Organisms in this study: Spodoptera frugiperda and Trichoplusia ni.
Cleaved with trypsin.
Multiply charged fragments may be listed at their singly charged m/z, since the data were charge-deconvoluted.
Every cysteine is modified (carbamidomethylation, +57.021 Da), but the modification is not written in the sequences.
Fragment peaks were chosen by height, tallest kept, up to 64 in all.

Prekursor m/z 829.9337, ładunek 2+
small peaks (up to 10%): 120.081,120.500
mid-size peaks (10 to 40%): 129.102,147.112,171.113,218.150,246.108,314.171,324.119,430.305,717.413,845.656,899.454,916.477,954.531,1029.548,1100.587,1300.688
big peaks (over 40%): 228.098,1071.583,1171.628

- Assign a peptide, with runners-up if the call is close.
  1) SSALEAAIQDNELVAK: 0.99

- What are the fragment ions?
  147.11 → y1 +K
218.15 → y2 +A
430.31 → y4 +LV
916.48 → y8
1029.55 → y9 +I
1100.59 → y10 +A
1171.63 → y11 +A
1300.69 → y12 +E
246.11 → b3 +SSA
129.10 → y1-H2O
899.45 → y8-NH3
228.10 → b3-H2O
171.11 → int VA
314.17 → int ALE

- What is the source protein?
  Leucine-rich PPR motif-containing protein, mitochondrial (LOC113497831, A0A7E5VYJ3, Trichoplusia ni), residues 1150 to 1165.